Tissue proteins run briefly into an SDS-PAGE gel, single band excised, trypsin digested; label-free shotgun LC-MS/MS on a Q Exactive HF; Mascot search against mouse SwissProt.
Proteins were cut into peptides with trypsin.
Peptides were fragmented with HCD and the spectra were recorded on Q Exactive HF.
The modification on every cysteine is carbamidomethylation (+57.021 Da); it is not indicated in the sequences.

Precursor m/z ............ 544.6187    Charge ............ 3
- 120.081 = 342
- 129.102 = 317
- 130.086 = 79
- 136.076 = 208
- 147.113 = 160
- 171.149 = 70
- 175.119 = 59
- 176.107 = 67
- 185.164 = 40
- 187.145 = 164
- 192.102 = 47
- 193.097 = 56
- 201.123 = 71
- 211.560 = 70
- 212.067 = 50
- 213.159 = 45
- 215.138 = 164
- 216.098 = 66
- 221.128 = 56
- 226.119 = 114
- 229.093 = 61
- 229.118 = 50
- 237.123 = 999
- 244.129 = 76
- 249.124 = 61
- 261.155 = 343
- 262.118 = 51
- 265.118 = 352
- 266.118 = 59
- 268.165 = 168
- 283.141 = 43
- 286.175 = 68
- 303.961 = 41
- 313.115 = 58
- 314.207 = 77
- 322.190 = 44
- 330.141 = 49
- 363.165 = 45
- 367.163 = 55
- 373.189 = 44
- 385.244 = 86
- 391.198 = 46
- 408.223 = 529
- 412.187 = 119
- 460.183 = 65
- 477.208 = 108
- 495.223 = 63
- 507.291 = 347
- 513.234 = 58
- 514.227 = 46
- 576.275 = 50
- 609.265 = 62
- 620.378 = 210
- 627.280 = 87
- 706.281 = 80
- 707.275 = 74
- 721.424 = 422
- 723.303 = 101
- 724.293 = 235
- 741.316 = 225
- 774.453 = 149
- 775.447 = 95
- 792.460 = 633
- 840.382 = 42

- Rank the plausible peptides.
  TYFTNNVATLVFNK
Probability: 99%
Competing matches: nothing close

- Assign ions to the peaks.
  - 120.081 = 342 immonium F
- 129.102 = 317 y(1)-H2O
- 130.086 = 79 y(1)-NH3
- 136.076 = 208 immonium Y
- 147.113 = 160 y(1)
- 171.149 = 70 unknown
- 175.119 = 59 unknown
- 176.107 = 67 unknown
- 185.164 = 40 int. LV-CO
- 187.145 = 164 int. TL-CO
- 192.102 = 47 unknown
- 193.097 = 56 unknown
- 201.123 = 71 unknown
- 211.560 = 70 unknown
- 212.067 = 50 unknown
- 213.159 = 45 int. LV
- 215.138 = 164 int. TL
- 216.098 = 66 int. TN
- 221.128 = 56 int. FT-CO
- 226.119 = 114 unknown
- 229.093 = 61 int. NN
- 229.118 = 50 unknown
- 237.123 = 999 a(2)
- 244.129 = 76 y(2)-NH3
- 249.124 = 61 int. FT
- 261.155 = 343 y(2)
- 262.118 = 51 int. FN
- 265.118 = 352 b(2)
- 266.118 = 59 unknown
- 268.165 = 168 int. ATL-H2O
- 283.141 = 43 unknown
- 286.175 = 68 int. ATL
- 303.961 = 41 unknown
- 313.115 = 58 unknown
- 314.207 = 77 int. TLV
- 322.190 = 44 unknown
- 330.141 = 49 int. TNN
- 363.165 = 45 int. FTN
- 367.163 = 55 unknown
- 373.189 = 44 unknown
- 385.244 = 86 int. VATL
- 391.198 = 46 y(3)-NH3
- 408.223 = 529 y(3)
- 412.187 = 119 b(3)
- 460.183 = 65 unknown
- 477.208 = 108 int. FTNN
- 495.223 = 63 b(4)-H2O
- 507.291 = 347 y(4)
- 513.234 = 58 b(4)
- 514.227 = 46 unknown
- 576.275 = 50 unknown
- 609.265 = 62 b(5)-H2O
- 620.378 = 210 y(5)
- 627.280 = 87 b(5)
- 706.281 = 80 unknown
- 707.275 = 74 unknown
- 721.424 = 422 y(6)
- 723.303 = 101 b(6)-H2O
- 724.293 = 235 b(6)-NH3
- 741.316 = 225 b(6)
- 774.453 = 149 y(7)-H2O
- 775.447 = 95 unknown
- 792.460 = 633 y(7)
- 840.382 = 42 b(7)

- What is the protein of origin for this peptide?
  Titin (Ttn, A2ASS6), residues 7015 to 7028.

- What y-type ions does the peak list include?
  y1, y2, y3, y4, y5, y6 and y7.

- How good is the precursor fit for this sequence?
  By calculation the m/z is 544.6191, which means an error of -0.8 ppm.

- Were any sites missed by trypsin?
  No.